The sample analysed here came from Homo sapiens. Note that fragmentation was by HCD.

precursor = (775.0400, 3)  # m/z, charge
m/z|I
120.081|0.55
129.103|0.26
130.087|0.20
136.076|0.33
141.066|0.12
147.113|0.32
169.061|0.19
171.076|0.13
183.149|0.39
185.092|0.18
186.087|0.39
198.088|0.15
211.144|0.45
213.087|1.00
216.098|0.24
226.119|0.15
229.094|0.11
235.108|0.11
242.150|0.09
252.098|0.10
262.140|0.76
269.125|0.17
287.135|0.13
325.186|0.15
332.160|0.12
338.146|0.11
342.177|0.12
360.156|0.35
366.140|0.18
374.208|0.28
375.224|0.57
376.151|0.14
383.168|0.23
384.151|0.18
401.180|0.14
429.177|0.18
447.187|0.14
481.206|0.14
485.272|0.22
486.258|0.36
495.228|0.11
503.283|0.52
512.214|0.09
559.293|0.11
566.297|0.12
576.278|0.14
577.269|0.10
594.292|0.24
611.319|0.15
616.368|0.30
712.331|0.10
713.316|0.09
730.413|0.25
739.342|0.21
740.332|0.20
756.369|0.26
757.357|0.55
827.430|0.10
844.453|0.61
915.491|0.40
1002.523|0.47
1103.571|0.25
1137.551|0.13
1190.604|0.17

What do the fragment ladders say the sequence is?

Neutral mass 2322.098 Da (precursor m/z 775.0400, 3+).

Reading the y ions from the C-terminus, with water plus a proton (19.018) as the start:
y1 147.113: +128.095 = K
y2 262.140: +115.027 = D
y3 375.224: +113.084 = L/I
y4 503.283: +128.059 = Q
y5 616.368: +113.085 = L/I
y6 730.413: +114.045 = N
y7 844.453: +114.040 = N
y8 915.491: +71.038 = A
y9 1002.523: +87.032 = S
y10 1103.571: +101.048 = T
y11 1190.604: +87.033 = S
Whole peptide (MH+) minus the last y ion: 1132.50 = a gap, not read here

b series | from N-terminus | start H+ (1.007):
b2 186.087: +185.080 = tentatively A + N, or G + Q, order unknown
b3 287.135: +101.048 = T
b4 401.180: +114.045 = N
b6 611.319: +210.139 = tentatively L/I + P, order unknown

The complement of y 1190.604 lies 522.19 from b 611.319: a gap, not read here

Partial sequence: [gap 185.080]TN[gap 210.139][gap 522.19]STSANNLQLDK. I and L are not distinguished.

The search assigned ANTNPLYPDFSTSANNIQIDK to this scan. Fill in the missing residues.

185.080 Da is AN, whose residues add up to 185.080.
210.139 Da is PL, whose residues add up to 210.137.
522.19 Da is YPDF, whose residues add up to 522.211.
The peptide's calculated mass is 2322.113 Da.

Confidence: probable
Peak annotations: 147.113 [y1+], 262.140 [y2+], 375.224 [y3+], 503.283 [y4+], 616.368 [y5+], 730.413 [y6+], 844.453 [y7+], 915.491 [y8+], 1002.523 [y9+], 1103.571 [y10+], 1190.604 [y11+], 186.087 [b2+], 287.135 [b3+], 401.180 [b4+], 611.319 [b6+], 129.103 [y1-H2O+], 130.087 [y1-NH3+], 485.272 [y4-H2O+], 486.258 [y4-NH3+], 827.430 [y7-NH3+], 169.061 [b2-NH3+], 269.125 [b3-H2O+], 383.168 [b4-H2O+], 384.151 [b4-NH3+], 481.206 [b5-NH3+], 594.292 [b6-NH3+], 756.369 [b7-H2O+], 757.357 [b7-NH3+], 183.149 [int(PL-CO)], 185.092 [int(PD-CO)], 198.088 [int(NT-H2O)], 211.144 [int(PL)], 213.087 [int(PD)], 216.098 [int(NT)], 229.094 [int(NN)], 235.108 [int(FS)], 242.150 [int(IQ)], 325.186 [int(NPL)], 342.177 [int(NNI)], 360.156 [int(PDF)], 374.208 [int(PLY)], 376.151 [int(YPD)], 447.187 [int(PDFS)], 120.081 [imm. F], 136.076 [imm. Y]